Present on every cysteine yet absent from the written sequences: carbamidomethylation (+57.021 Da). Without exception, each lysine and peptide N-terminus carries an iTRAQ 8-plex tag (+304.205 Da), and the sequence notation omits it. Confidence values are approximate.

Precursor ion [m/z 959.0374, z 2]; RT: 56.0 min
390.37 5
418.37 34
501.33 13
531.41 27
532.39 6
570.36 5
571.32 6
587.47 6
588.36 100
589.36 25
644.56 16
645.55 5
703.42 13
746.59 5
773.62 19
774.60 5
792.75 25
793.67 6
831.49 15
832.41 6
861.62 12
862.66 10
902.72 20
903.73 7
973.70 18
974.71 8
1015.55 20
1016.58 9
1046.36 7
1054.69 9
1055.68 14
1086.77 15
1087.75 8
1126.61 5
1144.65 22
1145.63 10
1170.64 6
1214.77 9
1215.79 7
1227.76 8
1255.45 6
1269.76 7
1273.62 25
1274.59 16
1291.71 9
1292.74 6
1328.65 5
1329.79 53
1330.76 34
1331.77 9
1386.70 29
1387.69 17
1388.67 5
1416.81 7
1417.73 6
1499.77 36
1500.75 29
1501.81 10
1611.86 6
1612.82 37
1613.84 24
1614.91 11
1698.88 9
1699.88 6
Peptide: LLLEEALQDSPQTR (90%)
Modifications: only the fixed ones
Calculated monoisotopic mass: 1916.0522 Da
Precursor mass error: +4.2 ppm
Explained intensity: 73%
Bonds covered: 10 of 13
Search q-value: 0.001
Observed mass: 1916.060 Da
Residues the ladder does not order: P11-R14
Marked peaks:
a_1 390.37
b_1 418.37
y_4 501.33
b_2 531.41
b_2 M+1 532.39
y_5-H2O 570.36
y_5-NH3 571.32
y_5 588.36
y_5 M+1 589.36
b_3 644.56
b_3 M+1 645.55
y_6 703.42
b_4 773.62
b_4 M+1 774.60
y_7 831.49
y_7 M+1 832.41
b_5 902.72
b_5 M+1 903.73
b_6 973.70
b_6 M+1 974.71
y_9 1015.55
y_9 M+1 1016.58
b_7 1086.77
b_7 M+1 1087.75
y_10-H2O 1126.61
y_10 1144.65
y_10 M+1 1145.63
b_8 1214.77
b_8 M+1 1215.79
y_11 1273.62
y_11 M+1 1274.59
b_9 1329.79
b_9 M+1 1330.76
y_12 1386.70
y_12 M+1 1387.69
b_10 1416.81
b_10 M+1 1417.73
y_13 1499.77
y_13 M+1 1500.75

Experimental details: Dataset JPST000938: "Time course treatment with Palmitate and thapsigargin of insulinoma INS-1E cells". The sample analysed here came from Rattus rattus. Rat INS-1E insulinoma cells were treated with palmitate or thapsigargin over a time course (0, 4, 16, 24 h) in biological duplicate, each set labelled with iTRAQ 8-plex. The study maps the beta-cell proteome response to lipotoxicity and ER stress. Proteolysis was carried out with trypsin. The measurements used LTQ Orbitrap Velos as the mass spectrometer and CID for fragmentation. The fragment scans are low resolution (about ±0.5 m/z).